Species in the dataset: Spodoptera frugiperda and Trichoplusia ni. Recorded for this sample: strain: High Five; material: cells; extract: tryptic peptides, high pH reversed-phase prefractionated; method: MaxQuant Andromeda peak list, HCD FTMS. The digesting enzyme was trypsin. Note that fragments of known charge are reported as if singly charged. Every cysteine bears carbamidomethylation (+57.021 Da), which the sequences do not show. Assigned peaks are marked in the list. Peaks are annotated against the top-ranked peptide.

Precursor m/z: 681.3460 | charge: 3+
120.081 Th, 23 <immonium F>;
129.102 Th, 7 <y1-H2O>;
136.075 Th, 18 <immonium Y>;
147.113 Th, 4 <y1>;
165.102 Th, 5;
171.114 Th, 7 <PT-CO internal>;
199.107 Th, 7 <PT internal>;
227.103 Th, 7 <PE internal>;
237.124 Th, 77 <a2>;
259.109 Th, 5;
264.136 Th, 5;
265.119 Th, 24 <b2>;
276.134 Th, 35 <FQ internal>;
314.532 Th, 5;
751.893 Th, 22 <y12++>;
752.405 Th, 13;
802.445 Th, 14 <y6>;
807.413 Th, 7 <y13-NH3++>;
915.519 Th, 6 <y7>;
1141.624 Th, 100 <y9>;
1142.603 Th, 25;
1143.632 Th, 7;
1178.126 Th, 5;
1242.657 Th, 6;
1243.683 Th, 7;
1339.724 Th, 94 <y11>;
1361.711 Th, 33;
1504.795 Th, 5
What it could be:
- TYFQYPTPELQEELRK (confidence 0.99)
Chemical formula: C94H140N22O29; Calculated monoisotopic mass: 2041.0157 Da; Matched intensity: 79%; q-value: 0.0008; Order not shown by the fragments: T1-Y2, F3-Q4, P6-T7, P8-E9, Q11-R15